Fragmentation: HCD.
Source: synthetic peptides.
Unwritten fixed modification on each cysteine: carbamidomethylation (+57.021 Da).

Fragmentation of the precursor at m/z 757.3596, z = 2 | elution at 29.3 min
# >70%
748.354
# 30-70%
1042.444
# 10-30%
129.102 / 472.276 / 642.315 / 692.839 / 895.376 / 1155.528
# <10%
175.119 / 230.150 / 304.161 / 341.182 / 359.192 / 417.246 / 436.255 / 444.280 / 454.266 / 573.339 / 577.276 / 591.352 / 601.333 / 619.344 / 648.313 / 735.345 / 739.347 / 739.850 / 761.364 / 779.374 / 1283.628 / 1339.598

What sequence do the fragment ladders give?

The neutral mass calculated from the precursor m/z 757.3596 and charge 2+ is 1512.705 Da.

The y ladder begins at 19.018 (water plus a proton) and is read from the C-terminus:
y1 175.119: +156.101 = R
y2 304.161: +129.042 = E
y3 417.246: +113.085 = L/I
y4 577.276: +160.030 = C(+57.02)
y5 648.313: +71.037 = A
y6 735.345: +87.032 = S
y7 895.376: +160.031 = C(+57.02)
y8 1042.444: +147.068 = F
y9 1155.528: +113.084 = L/I
y10 1283.628: +128.100 = K
Beyond the last y ion, up to the whole peptide (MH+): 230.08 = a gap (could be E + T, in either order)

b ions: N-terminus first, starting mass one proton (1.007):
b ion 359.192: +358.185 = a gap, not read here
b ion 472.276: +113.084 = L/I
b ion 619.344: +147.068 = F
b ion 779.374: +160.030 = C(+57.02)
b ion 1339.598: +560.224 = a gap, not read here
Step from the final b ion to the whole peptide (MH+ - H2O): 156.10 = R

That gives (230.08 Da)KLFCSACLER; these steps do not settle the rest. Any L could be I.

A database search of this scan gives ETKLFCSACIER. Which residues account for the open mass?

The gap of 230.08 is ET, calculated 230.090.
Its calculated mass is 1512.706 Da, and the precursor gives 1512.705.

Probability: 99%
Matched peaks: [(748.35, "prec-18(2+)"), (1042.44, "y8"), (895.38, "y7"), (642.32, "y10(2+)"), (1155.53, "y9"), (692.84, "y11(2+)"), (472.28, "b4"), (735.35, "y6"), (454.27, "b4-18"), (359.19, "b3"), (619.34, "b5"), (601.33, "b5-18"), (341.18, "b3-18"), (175.12, "y1"), (648.31, "y5"), (577.28, "y4"), (304.16, "y2"), (230.15, "TK internal"), (779.37, "b6"), (1283.63, "y10"), (761.36, "b6-18"), (417.25, "y3"), (591.35, "a5"), (1339.60, "b11"), (444.28, "a4")]